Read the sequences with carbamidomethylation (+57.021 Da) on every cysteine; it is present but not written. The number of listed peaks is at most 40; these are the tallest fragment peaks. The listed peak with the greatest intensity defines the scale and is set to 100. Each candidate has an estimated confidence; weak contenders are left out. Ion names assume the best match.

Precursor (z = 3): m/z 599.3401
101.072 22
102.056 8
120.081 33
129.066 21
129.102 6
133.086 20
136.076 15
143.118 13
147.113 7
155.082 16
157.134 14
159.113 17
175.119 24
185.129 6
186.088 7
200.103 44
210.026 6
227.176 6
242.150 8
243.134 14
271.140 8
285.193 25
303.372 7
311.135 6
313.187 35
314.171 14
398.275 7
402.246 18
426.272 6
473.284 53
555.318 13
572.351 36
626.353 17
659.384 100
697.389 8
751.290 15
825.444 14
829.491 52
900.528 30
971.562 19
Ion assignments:
m/z 175.119: y1+ +R
m/z 402.246: y3+ +NL
m/z 473.284: y4+ +A
m/z 572.351: y5+ +V
m/z 659.384: y6+ +S
m/z 829.491: y8+ +GL
m/z 900.528: y9+ +A
m/z 971.562: y10+ +A
m/z 129.066: b2+ +AG
m/z 200.103: b3+ +A
m/z 313.187: b4+ +I
m/z 426.272: b5+ +L
m/z 555.318: b6+ +E
m/z 626.353: b7+ +A
m/z 697.389: b8+ +A
m/z 825.444: b9+ +Q
m/z 101.072: a2+
m/z 285.193: a4+
m/z 398.275: a5+
m/z 157.134: int AI-CO
m/z 185.129: int AI
m/z 186.088: int AN
m/z 227.176: int IL
m/z 242.150: int GAI
m/z 243.134: int LE
m/z 271.140: int AAQ
m/z 314.171: int LEA
m/z 102.056: immonium E
Assignment: AGAILEAAQAAGLSVANLR (0.99)
Mods: none
Calculated monoisotopic mass: 1794.9952 Da
Bonds covered: 15 of 18
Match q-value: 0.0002
Observed mass: 1794.998 Da
Order not shown by the fragments: A1-G2, G12-L13, N17-L18

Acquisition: The analysed material came from Macrostomum lignano. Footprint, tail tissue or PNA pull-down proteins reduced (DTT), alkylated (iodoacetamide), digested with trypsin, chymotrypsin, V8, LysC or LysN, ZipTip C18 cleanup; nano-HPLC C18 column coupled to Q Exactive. Recorded for this sample: strain: DV1; material: tail tissue; extract: deglycosylated. The digesting enzyme was trypsin. Measured on Q Exactive (HCD).